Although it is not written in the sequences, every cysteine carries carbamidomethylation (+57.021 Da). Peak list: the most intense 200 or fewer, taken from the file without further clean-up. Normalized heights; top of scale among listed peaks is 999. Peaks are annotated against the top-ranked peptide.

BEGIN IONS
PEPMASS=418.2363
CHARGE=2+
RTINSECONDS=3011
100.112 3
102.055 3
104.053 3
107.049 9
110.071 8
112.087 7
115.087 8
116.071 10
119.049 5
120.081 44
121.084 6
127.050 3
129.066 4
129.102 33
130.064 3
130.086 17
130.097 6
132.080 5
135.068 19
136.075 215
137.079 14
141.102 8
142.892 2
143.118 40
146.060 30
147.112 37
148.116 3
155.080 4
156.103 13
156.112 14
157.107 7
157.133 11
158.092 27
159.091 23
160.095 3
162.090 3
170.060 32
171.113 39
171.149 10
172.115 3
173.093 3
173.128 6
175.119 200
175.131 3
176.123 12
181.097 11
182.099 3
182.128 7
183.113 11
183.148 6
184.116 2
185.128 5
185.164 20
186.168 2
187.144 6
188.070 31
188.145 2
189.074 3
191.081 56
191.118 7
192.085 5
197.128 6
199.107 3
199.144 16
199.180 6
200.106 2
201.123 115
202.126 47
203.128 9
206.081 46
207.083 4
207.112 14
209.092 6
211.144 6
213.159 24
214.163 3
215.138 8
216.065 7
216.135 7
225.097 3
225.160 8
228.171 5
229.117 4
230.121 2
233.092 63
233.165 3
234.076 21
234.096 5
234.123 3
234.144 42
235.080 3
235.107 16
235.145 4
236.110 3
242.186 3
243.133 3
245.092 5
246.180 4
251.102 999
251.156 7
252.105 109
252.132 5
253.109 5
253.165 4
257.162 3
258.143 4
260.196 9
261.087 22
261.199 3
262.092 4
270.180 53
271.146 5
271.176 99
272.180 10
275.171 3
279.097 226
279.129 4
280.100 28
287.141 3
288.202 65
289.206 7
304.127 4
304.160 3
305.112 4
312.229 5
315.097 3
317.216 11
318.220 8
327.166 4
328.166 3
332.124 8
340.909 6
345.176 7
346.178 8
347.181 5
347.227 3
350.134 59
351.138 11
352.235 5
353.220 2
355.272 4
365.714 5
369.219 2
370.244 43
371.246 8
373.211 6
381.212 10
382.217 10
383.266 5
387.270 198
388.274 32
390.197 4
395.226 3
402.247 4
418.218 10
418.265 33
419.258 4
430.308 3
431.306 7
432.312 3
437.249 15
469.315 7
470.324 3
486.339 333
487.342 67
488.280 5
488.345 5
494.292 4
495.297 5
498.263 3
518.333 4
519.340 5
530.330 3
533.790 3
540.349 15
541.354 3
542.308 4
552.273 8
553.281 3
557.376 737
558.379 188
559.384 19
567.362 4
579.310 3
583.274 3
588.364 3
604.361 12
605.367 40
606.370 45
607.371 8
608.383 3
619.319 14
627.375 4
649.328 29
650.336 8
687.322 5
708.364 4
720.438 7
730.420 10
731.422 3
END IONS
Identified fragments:
| m/z | ion |
|---|---|
| 112.087 | R-17 immonium |
| 136.075 | Y immonium |
| 137.079 | Y immonium+i |
| 143.118 | int AV-28 |
| 157.107 | y1-18 |
| 158.092 | y1-17 |
| 171.113 | int AV |
| 171.149 | int VV-28 |
| 172.115 | int AV+i |
| 175.119 | y1 |
| 176.123 | y1+i |
| 185.164 | int VL-28 |
| 186.168 | int VL-28+i |
| 199.144 | int VV |
| 207.112 | int YA-28 |
| 213.159 | int VL |
| 214.163 | int VL+i |
| 235.107 | int YA |
| 236.110 | int YA+i |
| 251.102 | a2 |
| 252.105 | a2+i |
| 253.109 | a2+2i |
| 261.087 | b2-18 |
| 262.092 | b2-18+i |
| 270.180 | int AVV |
| 271.176 | y2-17 |
| 272.180 | y2-17+i |
| 279.097 | b2 |
| 280.100 | b2+i |
| 288.202 | y2 |
| 289.206 | y2+i |
| 312.229 | int VVL |
| 332.124 | b3-18 |
| 350.134 | b3 |
| 351.138 | b3+i |
| 370.244 | y3-17 |
| 371.246 | y3-17+i |
| 383.266 | int AVVL |
| 387.270 | y3 |
| 388.274 | y3+i |
| 469.315 | y4-17 |
| 486.339 | y4 |
| 487.342 | y4+i |
| 488.345 | y4+2i |
| 540.349 | y5-17 |
| 541.354 | y5-17+i |
| 557.376 | y5 |
| 558.379 | y5+i |
| 559.384 | y5+2i |
| 720.438 | y6 |
Assignment: DYAVVLR (near certain)
Modified residues: none
Error: -2.3 ppm
Share of listed intensity explained: 73%
Neutral mass: 834.458 Da

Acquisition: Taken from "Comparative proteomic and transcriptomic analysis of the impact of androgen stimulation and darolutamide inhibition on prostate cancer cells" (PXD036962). The sample material stems from Homo sapiens. Conditions of this sample: strain: VCaP; material: prostate cancer cell line. For digestion, trypsin was used. Note that the data were acquired on Q Exactive Plus with HCD fragmentation.